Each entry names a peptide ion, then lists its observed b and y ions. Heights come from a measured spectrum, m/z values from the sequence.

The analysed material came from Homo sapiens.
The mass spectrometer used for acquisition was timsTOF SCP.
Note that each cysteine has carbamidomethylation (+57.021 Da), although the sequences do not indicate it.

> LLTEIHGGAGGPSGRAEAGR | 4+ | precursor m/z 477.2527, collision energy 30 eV
(303.178,49) = y3+;
(328.223,59) = b3+;
(358.694,56) = y7++;
(432.220,40) = y4+;
(450.736,78) = y9++;
(457.266,56) = b4+;
(479.247,72) = y10++;
(503.257,33) = y5+;
(507.757,35) = y11++;
(543.276,51) = y12++;
(571.787,84) = y13++;
(600.297,100) = y14++;
(624.323,25) = b14++;
(668.827,33) = y15++;
(725.369,52) = y16++;
(957.486,33) = y10+;
(1474.776,5) = b16+

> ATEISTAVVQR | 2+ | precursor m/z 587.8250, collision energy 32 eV
(302.135,34) = b3+;
(303.178,39) = y2+;
(402.246,45) = y3+;
(415.219,39) = b4+;
(501.314,41) = y4+;
(502.251,52) = b5+;
(572.352,34) = y5+;
(603.298,56) = b6+;
(673.399,9) = y6+;
(760.431,100) = y7+;
(873.515,46) = y8+;
(1002.558,18) = y9+

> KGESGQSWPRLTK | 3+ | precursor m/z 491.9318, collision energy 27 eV
(294.143,34) = b6++;
(307.703,40) = y5++;
(315.166,21) = b3+;
(402.198,33) = b4+;
(444.259,48) = y7++;
(459.220,35) = b5+;
(517.346,33) = y4+;
(536.799,44) = y9++;
(557.275,35) = b10++;
(580.315,37) = y10++;
(587.278,84) = b6+;
(613.817,32) = b11++;
(614.398,100) = y5+;
(644.836,37) = y11++;
(664.341,31) = b12++;
(673.347,86) = y12++;
(674.310,40) = b7+;
(800.478,31) = y6+;
(860.390,19) = b8+;
(887.510,28) = y7+;
(1072.590,24) = y9+

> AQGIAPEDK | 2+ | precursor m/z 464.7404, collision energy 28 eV
(257.124,100) = b3+;
(262.140,46) = y2+;
(488.235,57) = y4+;
(538.298,47) = b6+;
(559.272,96) = y5+;
(672.356,42) = y6+;
(729.378,71) = y7+

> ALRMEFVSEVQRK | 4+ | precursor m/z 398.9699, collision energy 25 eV
(330.195,47) = y5++;
(341.230,100) = b3+;
(431.272,69) = y3+;
(530.341,48) = y4+;
(532.266,33) = b9++;
(601.313,24) = b5+;
(746.416,58) = y6+;
(748.381,51) = b6+

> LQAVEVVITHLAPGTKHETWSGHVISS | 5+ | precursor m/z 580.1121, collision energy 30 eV
(242.150,37) = b2+;
(300.161,100) = y6++;
(313.187,67) = b3+;
(343.677,79) = y7++;
(412.255,73) = b4+;
(541.298,23) = b5+;
(599.315,30) = y6+;
(640.366,51) = b6+;
(686.347,41) = y7+;
(739.435,37) = b7+;
(811.900,49) = y15++;
(847.418,7) = y16++;
(872.426,41) = y8+;
(962.536,53) = b18++;
(1079.556,43) = y20++

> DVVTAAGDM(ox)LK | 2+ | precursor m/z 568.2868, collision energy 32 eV
(215.103,19) = b2+;
(260.197,34) = y2+;
(314.171,37) = b3+;
(407.232,44) = y3+;
(415.219,36) = b4+;
(486.256,33) = b5+;
(522.259,27) = y4+;
(557.293,26) = b6+;
(579.281,54) = y5+;
(650.318,100) = y6+;
(721.355,28) = y7+;
(822.403,49) = y8+;
(921.471,23) = y9+

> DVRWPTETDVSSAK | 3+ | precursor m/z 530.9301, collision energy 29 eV
(305.182,26) = y3+;
(327.672,49) = b5++;
(354.182,27) = y7++;
(371.204,14) = b3+;
(378.195,39) = b6++;
(392.214,38) = y4+;
(442.717,35) = b7++;
(491.282,16) = y5+;
(517.754,16) = y10++;
(550.754,26) = b9++;
(557.283,23) = b4+;
(606.309,100) = y6+;
(610.793,27) = y11++;
(654.336,16) = b5+;
(688.844,25) = y12++;
(707.357,42) = y7+;
(738.378,35) = y13++;
(755.383,25) = b6+;
(836.400,52) = y8+;
(884.426,17) = b7+;
(937.447,20) = y9+;
(1034.500,22) = y10+;
(1100.501,13) = b9+

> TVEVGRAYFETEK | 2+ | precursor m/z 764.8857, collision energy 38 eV
(330.166,93) = b3+;
(377.203,79) = y3+;
(713.394,56) = b7+;
(876.457,92) = b8+;
(887.415,100) = y7+;
(1023.526,87) = b9+;
(1100.537,88) = y9+;
(1152.568,68) = b10+;
(1328.648,65) = y11+

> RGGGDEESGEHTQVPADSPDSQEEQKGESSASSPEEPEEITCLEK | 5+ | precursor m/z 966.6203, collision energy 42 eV
(559.774,55) = y9++;
(720.311,61) = b14++;
(737.343,65) = y12++;
(780.859,100) = y13++;
(892.444,62) = y7+;
(1011.425,39) = b20++;
(1118.540,24) = y9+;
(1607.704,6) = b16+

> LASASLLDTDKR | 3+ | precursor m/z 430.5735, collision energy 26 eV
(272.160,50) = b3+;
(303.214,36) = y2+;
(374.203,67) = y6++;
(418.241,75) = y3+;
(430.230,57) = b5+;
(430.745,81) = y7++;
(474.261,81) = y8++;
(509.780,33) = y9++;
(519.289,42) = y4+;
(543.314,42) = b6+;
(553.296,67) = y10++;
(588.815,55) = y11++;
(634.315,100) = y5+;
(747.400,94) = y6+;
(771.425,5) = b8+;
(860.484,30) = y7+;
(947.516,40) = y8+;
(1018.553,35) = y9+